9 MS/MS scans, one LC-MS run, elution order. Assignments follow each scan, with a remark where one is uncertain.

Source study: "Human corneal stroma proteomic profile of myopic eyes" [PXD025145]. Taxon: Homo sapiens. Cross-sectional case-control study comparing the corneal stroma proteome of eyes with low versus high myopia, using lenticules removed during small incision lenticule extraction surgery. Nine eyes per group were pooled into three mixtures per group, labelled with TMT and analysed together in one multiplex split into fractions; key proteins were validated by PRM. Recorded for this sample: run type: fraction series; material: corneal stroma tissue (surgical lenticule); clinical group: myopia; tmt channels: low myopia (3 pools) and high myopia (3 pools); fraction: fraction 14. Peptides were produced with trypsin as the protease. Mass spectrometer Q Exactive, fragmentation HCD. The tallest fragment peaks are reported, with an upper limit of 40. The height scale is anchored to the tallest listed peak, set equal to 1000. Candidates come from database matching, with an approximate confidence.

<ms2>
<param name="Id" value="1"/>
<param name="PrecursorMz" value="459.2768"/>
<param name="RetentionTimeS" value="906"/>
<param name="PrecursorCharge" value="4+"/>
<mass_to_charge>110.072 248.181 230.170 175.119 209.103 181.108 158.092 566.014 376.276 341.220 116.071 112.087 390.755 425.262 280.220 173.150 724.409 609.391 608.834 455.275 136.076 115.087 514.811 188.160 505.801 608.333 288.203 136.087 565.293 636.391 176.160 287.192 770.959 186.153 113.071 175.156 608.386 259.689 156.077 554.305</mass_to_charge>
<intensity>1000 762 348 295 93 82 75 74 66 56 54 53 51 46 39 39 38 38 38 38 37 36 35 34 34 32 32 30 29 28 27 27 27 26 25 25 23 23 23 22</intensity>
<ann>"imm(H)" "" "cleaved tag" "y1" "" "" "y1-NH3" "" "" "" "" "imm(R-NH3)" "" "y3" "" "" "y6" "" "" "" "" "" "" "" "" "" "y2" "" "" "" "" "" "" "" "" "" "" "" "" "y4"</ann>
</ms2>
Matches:
  (+229.16)-HANTK(+229.16)VGLEHLR selected as M+1 [fairly high]

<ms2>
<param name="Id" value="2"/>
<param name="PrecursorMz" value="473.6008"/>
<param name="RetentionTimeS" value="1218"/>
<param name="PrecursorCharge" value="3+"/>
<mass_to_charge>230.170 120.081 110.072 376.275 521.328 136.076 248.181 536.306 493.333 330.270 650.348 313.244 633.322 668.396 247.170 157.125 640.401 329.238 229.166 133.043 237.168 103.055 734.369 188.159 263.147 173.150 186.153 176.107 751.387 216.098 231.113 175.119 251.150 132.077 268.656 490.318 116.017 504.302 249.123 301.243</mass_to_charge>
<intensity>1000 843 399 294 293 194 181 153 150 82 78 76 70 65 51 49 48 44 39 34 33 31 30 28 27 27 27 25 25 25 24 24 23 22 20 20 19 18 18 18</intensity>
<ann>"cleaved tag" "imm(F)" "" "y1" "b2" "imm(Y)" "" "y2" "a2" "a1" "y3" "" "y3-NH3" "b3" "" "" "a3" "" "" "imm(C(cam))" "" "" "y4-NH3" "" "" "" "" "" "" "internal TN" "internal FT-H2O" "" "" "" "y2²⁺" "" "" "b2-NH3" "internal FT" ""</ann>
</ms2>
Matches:
  K(+229.16)YFTNC(+57.02)K(+229.16) [low]
  (+229.16)-KYFTNC(+57.02)K(+229.16) [very low]
Same sequence; the site is what is uncertain.

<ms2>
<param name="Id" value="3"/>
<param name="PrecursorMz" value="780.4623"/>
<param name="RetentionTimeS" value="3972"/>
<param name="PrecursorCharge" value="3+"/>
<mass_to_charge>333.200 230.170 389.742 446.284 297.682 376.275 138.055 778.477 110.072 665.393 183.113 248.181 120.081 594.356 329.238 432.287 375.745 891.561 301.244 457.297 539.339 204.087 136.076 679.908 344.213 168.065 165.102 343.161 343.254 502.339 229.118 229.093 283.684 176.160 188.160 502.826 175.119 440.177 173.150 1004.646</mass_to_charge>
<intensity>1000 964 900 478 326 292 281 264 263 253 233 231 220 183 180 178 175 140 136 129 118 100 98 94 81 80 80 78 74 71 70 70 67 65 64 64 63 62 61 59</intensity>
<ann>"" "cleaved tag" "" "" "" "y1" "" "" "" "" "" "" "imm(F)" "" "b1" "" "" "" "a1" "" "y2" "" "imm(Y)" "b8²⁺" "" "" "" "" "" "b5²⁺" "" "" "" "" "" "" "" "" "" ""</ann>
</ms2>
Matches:
  (+229.16)-VIGFK(+229.16)PEEIQ(+0.98)TVYK(+229.16) [low]
  (+229.16)-VIGFK(+229.16)PEEIQTVYK(+229.16) selected as M+1 [very low]
The extra dalton could be deamidation or an isotope peak.

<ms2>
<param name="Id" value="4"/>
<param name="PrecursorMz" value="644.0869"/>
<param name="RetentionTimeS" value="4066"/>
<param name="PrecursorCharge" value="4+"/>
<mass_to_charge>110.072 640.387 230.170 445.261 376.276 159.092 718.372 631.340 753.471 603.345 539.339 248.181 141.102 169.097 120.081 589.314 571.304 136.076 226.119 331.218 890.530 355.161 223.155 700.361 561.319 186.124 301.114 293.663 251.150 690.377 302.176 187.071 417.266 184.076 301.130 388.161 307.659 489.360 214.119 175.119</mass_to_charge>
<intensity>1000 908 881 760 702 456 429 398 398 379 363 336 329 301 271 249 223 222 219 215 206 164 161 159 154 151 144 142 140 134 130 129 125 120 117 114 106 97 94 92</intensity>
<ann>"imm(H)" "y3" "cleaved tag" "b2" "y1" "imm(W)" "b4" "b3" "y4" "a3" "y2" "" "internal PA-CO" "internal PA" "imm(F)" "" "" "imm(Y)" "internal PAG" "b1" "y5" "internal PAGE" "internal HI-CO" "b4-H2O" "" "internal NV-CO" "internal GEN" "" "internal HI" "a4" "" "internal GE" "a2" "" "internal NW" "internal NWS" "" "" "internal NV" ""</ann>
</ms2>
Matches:
  (+229.16)-TNWSPAGENVFSYHITYK(+229.16) selected as M+1 [high]

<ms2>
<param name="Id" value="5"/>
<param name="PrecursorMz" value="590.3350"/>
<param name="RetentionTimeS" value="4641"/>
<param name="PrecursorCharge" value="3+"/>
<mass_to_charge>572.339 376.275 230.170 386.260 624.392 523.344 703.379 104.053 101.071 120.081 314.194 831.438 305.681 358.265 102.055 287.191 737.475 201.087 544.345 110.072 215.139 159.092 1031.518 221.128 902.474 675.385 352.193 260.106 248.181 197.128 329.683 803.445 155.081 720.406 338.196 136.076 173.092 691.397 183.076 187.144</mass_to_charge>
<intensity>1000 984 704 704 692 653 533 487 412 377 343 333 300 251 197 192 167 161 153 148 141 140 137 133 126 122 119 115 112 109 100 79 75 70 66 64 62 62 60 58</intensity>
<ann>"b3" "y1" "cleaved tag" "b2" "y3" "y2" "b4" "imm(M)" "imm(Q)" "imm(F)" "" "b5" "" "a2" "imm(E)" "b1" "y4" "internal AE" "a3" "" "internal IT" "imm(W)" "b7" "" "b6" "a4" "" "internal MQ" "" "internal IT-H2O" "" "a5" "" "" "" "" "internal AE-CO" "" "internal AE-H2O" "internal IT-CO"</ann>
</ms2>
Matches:
  (+229.16)-GVWMQAEITFK(+229.16) selected as M+1 [high]

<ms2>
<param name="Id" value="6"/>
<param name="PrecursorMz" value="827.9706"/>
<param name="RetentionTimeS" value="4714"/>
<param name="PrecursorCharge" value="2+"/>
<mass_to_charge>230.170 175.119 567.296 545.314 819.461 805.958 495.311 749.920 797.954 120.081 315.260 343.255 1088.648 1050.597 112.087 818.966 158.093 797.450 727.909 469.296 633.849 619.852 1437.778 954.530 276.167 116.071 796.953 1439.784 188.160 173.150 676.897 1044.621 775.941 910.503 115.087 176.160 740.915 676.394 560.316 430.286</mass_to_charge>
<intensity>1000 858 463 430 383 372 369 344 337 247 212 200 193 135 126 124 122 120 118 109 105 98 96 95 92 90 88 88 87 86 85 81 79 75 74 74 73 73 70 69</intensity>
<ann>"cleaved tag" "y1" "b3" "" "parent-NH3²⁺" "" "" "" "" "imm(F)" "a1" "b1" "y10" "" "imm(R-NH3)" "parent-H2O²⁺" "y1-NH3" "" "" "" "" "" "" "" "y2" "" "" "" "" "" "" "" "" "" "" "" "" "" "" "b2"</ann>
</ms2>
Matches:
  (+229.16)-LSDAGITPLFLTR, carrying a sodium ion in place of a proton (+21.982 Da) at an undetermined site [low]

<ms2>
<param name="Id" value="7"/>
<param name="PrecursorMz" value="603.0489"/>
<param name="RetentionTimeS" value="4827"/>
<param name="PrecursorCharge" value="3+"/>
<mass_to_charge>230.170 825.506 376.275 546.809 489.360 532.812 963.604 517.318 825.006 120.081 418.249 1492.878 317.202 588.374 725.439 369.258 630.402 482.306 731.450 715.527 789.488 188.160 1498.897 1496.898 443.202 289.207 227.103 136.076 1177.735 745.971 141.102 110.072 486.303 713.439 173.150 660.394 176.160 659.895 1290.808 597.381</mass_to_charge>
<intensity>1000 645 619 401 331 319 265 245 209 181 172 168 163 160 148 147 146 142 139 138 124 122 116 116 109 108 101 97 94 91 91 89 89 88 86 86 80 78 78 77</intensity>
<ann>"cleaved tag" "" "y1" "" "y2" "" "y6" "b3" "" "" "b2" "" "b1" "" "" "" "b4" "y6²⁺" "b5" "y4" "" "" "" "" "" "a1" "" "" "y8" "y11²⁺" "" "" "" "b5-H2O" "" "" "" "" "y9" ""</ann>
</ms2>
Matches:
  (+229.16)-STVLTIPEIIIK(+229.16) and a sodium ion in place of a proton (+21.982 Da), position not fixed by the fragments [fairly high]

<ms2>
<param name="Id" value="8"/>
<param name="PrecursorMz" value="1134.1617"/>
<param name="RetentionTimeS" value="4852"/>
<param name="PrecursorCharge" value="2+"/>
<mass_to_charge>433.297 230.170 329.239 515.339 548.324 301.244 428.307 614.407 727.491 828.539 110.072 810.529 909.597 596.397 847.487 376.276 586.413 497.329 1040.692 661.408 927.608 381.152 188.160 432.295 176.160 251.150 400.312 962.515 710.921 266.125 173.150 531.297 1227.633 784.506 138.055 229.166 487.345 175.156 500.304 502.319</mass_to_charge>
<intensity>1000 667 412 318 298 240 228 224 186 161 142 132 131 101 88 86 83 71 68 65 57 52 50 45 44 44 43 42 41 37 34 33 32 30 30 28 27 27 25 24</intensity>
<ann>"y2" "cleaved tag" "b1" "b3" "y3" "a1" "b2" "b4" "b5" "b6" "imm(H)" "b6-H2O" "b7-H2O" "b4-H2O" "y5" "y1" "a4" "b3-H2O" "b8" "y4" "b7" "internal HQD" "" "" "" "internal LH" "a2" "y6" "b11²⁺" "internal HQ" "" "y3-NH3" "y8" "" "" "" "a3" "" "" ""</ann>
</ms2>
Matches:
  (+229.16)-VVSVLTVLHQDWLN(+0.98)GK(+229.16) [high]

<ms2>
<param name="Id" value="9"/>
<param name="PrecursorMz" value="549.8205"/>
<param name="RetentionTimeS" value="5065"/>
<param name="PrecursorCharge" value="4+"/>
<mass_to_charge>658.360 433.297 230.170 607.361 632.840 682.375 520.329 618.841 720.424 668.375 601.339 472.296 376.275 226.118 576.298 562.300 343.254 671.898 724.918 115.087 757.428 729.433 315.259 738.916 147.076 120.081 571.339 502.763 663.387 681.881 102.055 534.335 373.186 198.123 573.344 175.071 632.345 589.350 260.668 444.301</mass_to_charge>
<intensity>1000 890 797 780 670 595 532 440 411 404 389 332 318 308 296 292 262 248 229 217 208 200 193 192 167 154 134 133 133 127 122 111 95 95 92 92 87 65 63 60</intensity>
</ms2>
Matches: no reliable match